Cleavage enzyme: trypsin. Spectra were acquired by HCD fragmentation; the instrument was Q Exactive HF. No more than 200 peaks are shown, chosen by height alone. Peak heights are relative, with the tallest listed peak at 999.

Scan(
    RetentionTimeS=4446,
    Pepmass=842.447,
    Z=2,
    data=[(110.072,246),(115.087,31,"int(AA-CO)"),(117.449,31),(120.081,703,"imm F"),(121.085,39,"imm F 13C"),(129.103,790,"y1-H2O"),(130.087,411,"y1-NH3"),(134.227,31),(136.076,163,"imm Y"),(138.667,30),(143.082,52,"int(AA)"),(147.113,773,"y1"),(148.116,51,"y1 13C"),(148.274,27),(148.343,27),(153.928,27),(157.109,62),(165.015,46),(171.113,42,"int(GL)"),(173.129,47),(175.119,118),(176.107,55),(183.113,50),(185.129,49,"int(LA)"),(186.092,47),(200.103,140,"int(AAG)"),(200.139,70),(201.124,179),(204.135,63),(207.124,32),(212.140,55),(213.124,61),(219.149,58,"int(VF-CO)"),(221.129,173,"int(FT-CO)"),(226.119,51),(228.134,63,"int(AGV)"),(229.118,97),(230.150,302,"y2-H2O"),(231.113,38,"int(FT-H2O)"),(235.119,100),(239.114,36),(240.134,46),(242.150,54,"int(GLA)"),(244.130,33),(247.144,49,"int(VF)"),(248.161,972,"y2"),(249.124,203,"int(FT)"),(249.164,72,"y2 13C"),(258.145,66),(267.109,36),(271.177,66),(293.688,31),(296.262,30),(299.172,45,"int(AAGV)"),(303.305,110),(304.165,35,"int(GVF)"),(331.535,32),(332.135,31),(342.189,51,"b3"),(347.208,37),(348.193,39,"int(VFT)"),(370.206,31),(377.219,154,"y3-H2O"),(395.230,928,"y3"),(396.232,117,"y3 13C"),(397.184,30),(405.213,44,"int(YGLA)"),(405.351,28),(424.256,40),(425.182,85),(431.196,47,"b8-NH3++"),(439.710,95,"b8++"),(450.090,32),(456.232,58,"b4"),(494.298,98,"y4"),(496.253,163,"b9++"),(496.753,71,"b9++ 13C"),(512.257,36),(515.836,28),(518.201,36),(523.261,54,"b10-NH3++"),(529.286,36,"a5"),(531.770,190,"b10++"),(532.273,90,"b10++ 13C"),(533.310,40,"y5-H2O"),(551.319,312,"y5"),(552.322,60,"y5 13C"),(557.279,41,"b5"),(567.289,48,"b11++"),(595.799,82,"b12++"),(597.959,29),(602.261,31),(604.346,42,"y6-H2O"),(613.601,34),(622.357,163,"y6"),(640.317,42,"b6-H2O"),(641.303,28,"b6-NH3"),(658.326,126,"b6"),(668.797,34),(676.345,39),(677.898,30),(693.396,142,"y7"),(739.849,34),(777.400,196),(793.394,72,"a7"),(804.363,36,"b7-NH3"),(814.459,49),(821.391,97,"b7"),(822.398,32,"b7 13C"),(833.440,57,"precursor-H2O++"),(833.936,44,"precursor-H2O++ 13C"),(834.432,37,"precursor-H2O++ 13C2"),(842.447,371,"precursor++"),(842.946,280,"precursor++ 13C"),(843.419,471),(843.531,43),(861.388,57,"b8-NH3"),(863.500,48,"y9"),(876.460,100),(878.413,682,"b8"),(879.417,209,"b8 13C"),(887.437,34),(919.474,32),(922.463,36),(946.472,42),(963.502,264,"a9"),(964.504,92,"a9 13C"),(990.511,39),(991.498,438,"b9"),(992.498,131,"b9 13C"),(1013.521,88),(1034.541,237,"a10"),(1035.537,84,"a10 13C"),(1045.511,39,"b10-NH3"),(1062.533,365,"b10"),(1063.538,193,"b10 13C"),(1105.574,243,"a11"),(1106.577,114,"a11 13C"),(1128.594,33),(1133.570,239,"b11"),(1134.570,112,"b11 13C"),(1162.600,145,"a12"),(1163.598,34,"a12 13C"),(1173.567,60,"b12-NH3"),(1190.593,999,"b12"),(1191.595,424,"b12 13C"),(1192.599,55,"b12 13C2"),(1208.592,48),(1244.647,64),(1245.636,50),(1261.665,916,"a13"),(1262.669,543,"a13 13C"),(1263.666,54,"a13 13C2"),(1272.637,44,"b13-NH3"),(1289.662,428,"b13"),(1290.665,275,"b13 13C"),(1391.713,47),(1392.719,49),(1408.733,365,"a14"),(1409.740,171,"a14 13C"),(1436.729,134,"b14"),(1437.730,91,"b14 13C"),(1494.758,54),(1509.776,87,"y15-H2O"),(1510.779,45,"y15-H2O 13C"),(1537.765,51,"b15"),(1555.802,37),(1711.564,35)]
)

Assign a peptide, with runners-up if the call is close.
- RANNTTYGLAAGVFTK, probability 0.99

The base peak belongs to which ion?
The peak at m/z 1190.593 is assigned to b12, which represents the first 12 residues (RANNTTYGLAAG), charge 1+.